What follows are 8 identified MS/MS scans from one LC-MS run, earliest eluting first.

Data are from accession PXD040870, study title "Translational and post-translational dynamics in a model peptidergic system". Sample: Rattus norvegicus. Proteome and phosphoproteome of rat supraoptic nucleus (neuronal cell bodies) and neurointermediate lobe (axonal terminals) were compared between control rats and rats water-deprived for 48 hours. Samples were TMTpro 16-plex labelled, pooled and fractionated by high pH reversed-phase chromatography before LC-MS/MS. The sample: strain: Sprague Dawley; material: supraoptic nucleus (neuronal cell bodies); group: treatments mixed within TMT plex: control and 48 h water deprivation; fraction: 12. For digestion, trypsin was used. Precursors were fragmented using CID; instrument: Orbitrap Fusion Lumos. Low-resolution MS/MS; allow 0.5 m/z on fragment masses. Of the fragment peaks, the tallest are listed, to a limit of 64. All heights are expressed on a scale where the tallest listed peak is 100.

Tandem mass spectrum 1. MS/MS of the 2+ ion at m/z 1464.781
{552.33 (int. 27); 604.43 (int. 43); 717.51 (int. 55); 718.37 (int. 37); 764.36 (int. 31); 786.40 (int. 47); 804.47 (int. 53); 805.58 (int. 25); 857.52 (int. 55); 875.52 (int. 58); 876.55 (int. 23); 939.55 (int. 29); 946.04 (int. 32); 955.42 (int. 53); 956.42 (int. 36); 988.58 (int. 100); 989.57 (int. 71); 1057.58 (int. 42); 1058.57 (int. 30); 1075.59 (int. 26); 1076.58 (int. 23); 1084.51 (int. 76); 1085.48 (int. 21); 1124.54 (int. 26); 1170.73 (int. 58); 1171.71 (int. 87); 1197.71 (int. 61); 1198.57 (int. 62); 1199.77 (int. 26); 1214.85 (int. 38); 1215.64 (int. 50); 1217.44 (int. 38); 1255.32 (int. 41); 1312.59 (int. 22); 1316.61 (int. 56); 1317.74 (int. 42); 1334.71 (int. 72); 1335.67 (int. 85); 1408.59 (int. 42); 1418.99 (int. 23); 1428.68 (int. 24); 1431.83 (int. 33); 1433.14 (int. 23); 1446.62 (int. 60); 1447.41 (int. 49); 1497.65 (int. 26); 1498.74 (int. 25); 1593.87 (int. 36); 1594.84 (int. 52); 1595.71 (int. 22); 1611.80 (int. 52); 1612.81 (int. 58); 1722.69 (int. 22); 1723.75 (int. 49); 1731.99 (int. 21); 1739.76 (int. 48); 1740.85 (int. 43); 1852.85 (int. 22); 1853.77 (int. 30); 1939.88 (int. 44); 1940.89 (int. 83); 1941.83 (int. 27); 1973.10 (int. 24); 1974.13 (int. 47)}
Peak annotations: [(988.58, "b7"), (1084.51, "y6"), (1334.71, "y8"), (989.57, "b7 iso1"), (1197.71, "y7"), (1170.73, "b9-H2O"), (1612.81, "y10 iso1"), (875.52, "b6"), (717.51, "b4"), (857.52, "b6-H2O"), (804.47, "b5"), (955.42, "y5"), (1611.80, "y10"), (1739.76, "y11"), (786.40, "b5-H2O"), (1939.88, "y13"), (1740.85, "y11 iso1"), (604.43, "b3"), (1057.58, "b8-H2O"), (1593.87, "b12"), (956.42, "y5 iso1"), (1853.77, "y12 iso1"), (1058.57, "b8-H2O iso1"), (552.33, "y2"), (1124.54, "b17^2+"), (1497.65, "y9"), (1075.59, "b8"), (1498.74, "y9 iso1"), (805.58, "b5 iso1"), (1973.10, "b15"), (876.55, "b6 iso1"), (1076.58, "b8 iso1"), (1852.85, "y12"), (1085.48, "y6 iso1")]
Match: (tmtpro)-DALLSALSIQNYHLEC(cam)NETK(tmtpro) at M+1
Estimated confidence: probable, 85%
Not ruled out: (tmtpro)-DALLSALSIQN(deam)YHLEC(cam)NETK(tmtpro) - outside chance, 10%
The 1 Da shift has two readings: isotope or deamidation.

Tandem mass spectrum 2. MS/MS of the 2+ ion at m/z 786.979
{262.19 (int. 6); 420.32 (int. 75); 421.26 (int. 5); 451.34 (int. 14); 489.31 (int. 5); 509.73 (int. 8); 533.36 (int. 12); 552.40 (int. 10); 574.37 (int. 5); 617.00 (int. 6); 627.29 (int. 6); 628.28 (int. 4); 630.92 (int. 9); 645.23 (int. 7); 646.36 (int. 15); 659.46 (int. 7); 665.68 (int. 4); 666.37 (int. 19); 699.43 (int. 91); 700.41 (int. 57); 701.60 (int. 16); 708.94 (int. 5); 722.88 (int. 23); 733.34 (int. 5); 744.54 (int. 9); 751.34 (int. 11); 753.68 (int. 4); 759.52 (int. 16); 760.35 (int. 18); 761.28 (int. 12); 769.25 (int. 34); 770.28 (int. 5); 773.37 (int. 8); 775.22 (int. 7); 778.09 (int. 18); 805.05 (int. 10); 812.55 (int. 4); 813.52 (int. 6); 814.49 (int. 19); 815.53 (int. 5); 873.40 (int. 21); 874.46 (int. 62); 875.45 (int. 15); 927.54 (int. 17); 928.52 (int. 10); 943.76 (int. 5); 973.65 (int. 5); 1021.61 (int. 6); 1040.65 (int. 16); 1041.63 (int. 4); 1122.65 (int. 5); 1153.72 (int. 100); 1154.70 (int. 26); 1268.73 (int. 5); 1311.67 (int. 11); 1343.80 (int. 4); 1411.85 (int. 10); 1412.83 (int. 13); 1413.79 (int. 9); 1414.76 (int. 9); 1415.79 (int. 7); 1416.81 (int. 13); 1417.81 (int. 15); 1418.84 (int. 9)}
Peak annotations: [(1153.72, "y7"), (699.43, "y3"), (420.32, "b1"), (874.46, "b5"), (1154.70, "y7 iso1"), (814.49, "y4"), (778.09, "p-H2O^2+"), (927.54, "y5"), (1040.65, "y6"), (759.52, "b4"), (875.45, "b5 iso1"), (646.36, "b3"), (451.34, "y1"), (533.36, "b2"), (552.40, "y2"), (928.52, "y5 iso1"), (1021.61, "b6"), (421.26, "b1 iso1"), (1122.65, "b7"), (815.53, "y4 iso1"), (1041.63, "y6 iso1")]
Match: (tmtpro)-N(deam)ILIDFTK(tmtpro)
Estimated confidence: secure, 99%

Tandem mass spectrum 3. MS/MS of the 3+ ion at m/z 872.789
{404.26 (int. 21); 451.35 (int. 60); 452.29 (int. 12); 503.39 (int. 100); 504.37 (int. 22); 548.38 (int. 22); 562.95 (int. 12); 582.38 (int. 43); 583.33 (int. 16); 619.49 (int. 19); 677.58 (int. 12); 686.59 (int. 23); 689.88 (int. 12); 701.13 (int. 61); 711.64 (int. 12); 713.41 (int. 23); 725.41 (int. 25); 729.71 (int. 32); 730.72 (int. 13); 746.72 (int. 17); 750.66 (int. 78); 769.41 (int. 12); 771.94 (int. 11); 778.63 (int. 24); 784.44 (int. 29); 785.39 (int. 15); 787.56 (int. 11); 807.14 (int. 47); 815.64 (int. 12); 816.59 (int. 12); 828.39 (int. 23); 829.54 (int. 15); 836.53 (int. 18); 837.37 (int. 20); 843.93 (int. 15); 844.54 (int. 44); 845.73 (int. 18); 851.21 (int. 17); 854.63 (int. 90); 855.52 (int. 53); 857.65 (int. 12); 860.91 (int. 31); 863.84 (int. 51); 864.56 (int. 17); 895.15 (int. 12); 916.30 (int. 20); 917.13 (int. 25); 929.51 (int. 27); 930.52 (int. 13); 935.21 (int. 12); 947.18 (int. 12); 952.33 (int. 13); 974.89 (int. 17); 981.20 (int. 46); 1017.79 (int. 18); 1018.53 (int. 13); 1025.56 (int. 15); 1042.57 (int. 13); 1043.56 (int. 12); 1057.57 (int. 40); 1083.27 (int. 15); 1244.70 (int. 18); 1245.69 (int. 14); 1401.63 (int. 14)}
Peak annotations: [(503.39, "b2"), (451.35, "y1"), (582.38, "y2"), (784.44, "b5"), (929.51, "y5"), (778.63, "b12-H2O^2+"), (686.59, "y9^2+"), (828.39, "y4"), (713.41, "y3"), (504.37, "b2 iso1"), (404.26, "b1"), (1017.79, "b16^2+"), (1244.70, "b9"), (583.33, "y2 iso1"), (1083.27, "b17^2+"), (785.39, "b5 iso1"), (843.93, "b13^2+"), (829.54, "y4 iso1"), (1025.56, "y6-NH3"), (1245.69, "b9 iso1"), (1042.57, "y6"), (930.52, "y5 iso1"), (952.33, "b15^2+"), (452.29, "y1 iso1"), (787.56, "b12^2+")]
Match: (tmtpro)-VVPPSPM(ox)TDPTMLTDMMK(tmtpro) at M+1
Estimated confidence: probable, 85%
Not ruled out: (tmtpro)-VVPPSPMTDPTM(ox)LTDMMK(tmtpro) at M+1 - outside chance, 5%; (tmtpro)-VVPPSP(ox)MTDPTMLTDMMK(tmtpro) at M+1 - outside chance, 5%
The peaks do not settle the modification site.

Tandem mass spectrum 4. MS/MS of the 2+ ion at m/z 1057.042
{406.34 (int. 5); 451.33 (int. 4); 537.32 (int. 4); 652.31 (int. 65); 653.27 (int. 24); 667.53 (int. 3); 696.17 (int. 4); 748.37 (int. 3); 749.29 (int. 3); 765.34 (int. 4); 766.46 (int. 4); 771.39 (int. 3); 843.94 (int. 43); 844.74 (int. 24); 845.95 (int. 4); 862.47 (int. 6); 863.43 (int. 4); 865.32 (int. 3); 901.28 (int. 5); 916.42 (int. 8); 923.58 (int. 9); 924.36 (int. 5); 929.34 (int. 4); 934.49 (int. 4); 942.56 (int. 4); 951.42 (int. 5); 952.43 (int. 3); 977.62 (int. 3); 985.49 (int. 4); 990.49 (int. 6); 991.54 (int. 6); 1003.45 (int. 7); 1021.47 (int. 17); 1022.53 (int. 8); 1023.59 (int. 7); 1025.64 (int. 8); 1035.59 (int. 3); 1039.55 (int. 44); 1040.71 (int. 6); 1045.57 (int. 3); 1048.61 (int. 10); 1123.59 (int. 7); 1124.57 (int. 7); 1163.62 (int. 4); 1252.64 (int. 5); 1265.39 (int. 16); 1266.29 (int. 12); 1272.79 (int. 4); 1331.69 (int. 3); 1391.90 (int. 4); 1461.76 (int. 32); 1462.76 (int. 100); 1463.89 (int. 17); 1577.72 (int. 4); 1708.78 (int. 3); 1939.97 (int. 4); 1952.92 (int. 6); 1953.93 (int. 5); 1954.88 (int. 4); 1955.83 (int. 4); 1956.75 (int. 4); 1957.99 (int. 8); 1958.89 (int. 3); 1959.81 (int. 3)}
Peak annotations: [(652.31, "b3"), (1461.76, "y12"), (653.27, "b3 iso1"), (1123.59, "y9"), (862.47, "b5"), (990.49, "b6"), (951.42, "y7"), (406.34, "b1"), (537.32, "b2"), (863.43, "b5 iso1"), (451.33, "y3"), (765.34, "y5"), (934.49, "y7-NH3"), (952.43, "y7 iso1"), (1331.69, "b10-NH3"), (748.37, "y5-NH3")]
Match: (tmtpro)-TMDPLQTASVQWFER
Estimated confidence: secure, 99%

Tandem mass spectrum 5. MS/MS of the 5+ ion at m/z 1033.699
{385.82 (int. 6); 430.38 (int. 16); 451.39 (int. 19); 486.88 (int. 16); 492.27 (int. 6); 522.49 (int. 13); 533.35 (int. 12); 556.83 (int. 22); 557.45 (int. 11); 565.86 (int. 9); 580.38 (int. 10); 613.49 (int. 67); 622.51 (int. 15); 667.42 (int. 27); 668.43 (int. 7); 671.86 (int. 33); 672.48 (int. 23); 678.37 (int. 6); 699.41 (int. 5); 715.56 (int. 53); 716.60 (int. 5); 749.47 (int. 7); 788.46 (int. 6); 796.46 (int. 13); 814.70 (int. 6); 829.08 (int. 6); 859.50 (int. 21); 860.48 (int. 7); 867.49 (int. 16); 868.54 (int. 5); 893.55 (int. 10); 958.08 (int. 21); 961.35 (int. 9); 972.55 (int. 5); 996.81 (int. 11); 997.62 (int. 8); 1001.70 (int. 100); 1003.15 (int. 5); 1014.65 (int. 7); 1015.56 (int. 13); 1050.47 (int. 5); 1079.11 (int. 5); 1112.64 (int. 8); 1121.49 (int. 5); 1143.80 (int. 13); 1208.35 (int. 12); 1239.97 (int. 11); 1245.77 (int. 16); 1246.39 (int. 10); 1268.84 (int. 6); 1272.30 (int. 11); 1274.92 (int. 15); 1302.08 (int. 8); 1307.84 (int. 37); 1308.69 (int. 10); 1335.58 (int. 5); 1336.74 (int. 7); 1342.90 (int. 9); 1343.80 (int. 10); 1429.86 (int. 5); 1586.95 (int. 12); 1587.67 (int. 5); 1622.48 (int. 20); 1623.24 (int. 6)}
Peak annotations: [(715.56, "b12^2+"), (1307.84, "y20^2+"), (671.86, "b11^2+"), (667.42, "y3"), (859.50, "b6"), (958.08, "y14^2+"), (1622.48, "y27^2+"), (451.39, "y1"), (430.38, "b6^2+"), (486.88, "b7^2+"), (867.49, "y5"), (622.51, "b10^2+"), (522.49, "b8^2+"), (1143.80, "y17^2+"), (796.46, "y4"), (1586.95, "y26^2+"), (533.35, "b2"), (996.81, "b18^2+"), (1272.30, "y19^2+"), (893.55, "y13^2+"), (580.38, "y2"), (1342.90, "b11"), (565.86, "b9^2+"), (1112.64, "b9-H2O"), (1014.65, "y15^2+"), (860.48, "b6 iso1"), (668.43, "y3 iso1"), (829.08, "y12^2+"), (788.46, "b5"), (1429.86, "b12"), (1079.11, "y16^2+"), (868.54, "y5 iso1"), (972.55, "b7"), (699.41, "b4-H2O")]
Match: (tmtpro)-EVPSAALASIVSPTPPVAPSDTSAAQEEEIEEDEDEDGEAESEK(tmtpro) at M+1
Estimated confidence: probable, 90%

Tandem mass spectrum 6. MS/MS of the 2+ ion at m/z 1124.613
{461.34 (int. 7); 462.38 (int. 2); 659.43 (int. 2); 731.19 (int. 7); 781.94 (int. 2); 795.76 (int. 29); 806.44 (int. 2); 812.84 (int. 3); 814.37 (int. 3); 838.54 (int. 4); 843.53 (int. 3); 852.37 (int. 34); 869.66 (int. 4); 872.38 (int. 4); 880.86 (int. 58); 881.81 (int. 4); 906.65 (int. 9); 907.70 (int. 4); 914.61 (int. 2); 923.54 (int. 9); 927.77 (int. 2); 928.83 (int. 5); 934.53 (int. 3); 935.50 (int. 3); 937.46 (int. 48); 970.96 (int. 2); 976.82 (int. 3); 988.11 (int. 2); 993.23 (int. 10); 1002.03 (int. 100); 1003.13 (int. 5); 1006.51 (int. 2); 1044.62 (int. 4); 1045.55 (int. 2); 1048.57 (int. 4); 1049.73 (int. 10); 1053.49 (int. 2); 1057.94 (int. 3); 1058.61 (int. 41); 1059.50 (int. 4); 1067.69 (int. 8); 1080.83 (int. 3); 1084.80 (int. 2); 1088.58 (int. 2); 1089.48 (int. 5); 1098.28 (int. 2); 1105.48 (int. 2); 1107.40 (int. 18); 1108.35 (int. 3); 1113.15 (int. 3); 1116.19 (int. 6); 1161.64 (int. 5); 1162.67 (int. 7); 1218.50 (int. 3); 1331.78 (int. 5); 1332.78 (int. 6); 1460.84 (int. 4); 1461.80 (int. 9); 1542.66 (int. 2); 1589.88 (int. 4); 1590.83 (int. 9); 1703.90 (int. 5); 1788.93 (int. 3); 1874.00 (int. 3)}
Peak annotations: [(1002.03, "b15^2+"), (880.86, "b13^2+"), (937.46, "b14^2+"), (852.37, "b12^2+"), (795.76, "b11^2+"), (906.65, "a5"), (461.34, "b1"), (1161.64, "b7"), (1331.78, "b9"), (1460.84, "b10"), (1048.57, "b6"), (1589.88, "b11"), (1218.50, "b8"), (934.53, "b5"), (659.43, "y6"), (806.44, "b4"), (462.38, "b1 iso1")]
Match: (tmtpro)-RPFTQNLGLEELGIELD
Estimated confidence: secure, 99%

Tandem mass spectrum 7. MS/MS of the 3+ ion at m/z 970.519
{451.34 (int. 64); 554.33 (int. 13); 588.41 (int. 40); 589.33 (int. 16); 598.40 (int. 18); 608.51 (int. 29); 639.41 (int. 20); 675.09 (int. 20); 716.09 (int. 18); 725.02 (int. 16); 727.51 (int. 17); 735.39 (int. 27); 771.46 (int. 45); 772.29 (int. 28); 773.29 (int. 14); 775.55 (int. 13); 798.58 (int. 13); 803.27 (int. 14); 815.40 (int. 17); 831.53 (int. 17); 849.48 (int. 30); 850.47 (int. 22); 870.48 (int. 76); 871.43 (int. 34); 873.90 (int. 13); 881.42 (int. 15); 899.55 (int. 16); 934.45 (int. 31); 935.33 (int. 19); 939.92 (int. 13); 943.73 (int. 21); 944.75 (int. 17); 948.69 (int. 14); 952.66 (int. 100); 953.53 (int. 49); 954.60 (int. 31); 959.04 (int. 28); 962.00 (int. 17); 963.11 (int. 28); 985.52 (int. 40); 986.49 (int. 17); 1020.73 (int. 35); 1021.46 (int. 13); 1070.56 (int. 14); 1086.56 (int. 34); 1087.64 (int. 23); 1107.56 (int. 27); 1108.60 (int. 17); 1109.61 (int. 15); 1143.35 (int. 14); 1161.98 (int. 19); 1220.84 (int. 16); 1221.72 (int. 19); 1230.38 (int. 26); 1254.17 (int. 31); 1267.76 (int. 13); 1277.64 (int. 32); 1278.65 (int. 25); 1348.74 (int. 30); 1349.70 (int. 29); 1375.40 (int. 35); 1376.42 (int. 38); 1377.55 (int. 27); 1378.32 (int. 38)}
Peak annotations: [(870.48, "b5"), (451.34, "y1"), (771.46, "b4"), (588.41, "y2"), (985.52, "b6"), (1020.73, "y15^2+"), (1086.56, "b7"), (871.43, "b5 iso1"), (1277.64, "y8"), (849.48, "y4"), (1348.74, "y9"), (1349.70, "y9 iso1"), (772.29, "b4 iso1"), (963.11, "y14^2+"), (1107.56, "y6"), (735.39, "y3"), (1230.38, "b19^2+"), (1278.65, "y8 iso1"), (1087.64, "b7 iso1"), (639.41, "y8^2+"), (716.09, "b10-H2O^2+"), (986.49, "b6 iso1"), (1108.60, "y6 iso1"), (831.53, "y4-H2O"), (589.33, "y2 iso1"), (725.02, "b10^2+")]
Match: (tmtpro)-VGFYVN(deam)TFQSIAGLEENFHK(tmtpro)
Estimated confidence: secure, 98%

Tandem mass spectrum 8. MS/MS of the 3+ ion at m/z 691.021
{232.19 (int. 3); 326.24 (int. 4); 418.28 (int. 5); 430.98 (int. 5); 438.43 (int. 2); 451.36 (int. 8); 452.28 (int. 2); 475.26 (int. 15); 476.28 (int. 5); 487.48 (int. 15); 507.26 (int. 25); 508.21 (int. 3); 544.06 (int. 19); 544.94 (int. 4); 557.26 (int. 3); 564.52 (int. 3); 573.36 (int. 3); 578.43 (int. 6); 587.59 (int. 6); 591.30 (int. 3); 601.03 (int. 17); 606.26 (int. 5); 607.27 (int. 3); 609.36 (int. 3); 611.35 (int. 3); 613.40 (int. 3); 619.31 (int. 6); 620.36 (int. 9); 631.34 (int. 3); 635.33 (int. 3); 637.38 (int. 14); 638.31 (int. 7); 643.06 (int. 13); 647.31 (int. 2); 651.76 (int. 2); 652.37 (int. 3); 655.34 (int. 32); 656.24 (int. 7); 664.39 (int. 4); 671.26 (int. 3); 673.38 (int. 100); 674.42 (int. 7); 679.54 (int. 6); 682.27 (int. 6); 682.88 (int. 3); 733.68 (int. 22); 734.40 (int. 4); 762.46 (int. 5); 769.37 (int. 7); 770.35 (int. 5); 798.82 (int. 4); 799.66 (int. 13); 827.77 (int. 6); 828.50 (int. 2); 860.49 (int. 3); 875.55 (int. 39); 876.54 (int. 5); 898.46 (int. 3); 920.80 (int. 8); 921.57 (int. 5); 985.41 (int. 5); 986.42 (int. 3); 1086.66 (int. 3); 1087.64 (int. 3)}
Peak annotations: [(733.68, "b10^2+"), (544.06, "b7^2+"), (475.26, "y5"), (643.06, "b9-H2O^2+"), (920.80, "b14^2+"), (769.37, "y7"), (985.41, "y9"), (418.28, "y4"), (770.35, "y7 iso1"), (986.42, "y9 iso1"), (1086.66, "b7"), (232.19, "y2"), (860.49, "b5"), (898.46, "y8")]
Match: (tmtpro)-QALQDLLSEYMGN(deam)AGR
Estimated confidence: probable, 85%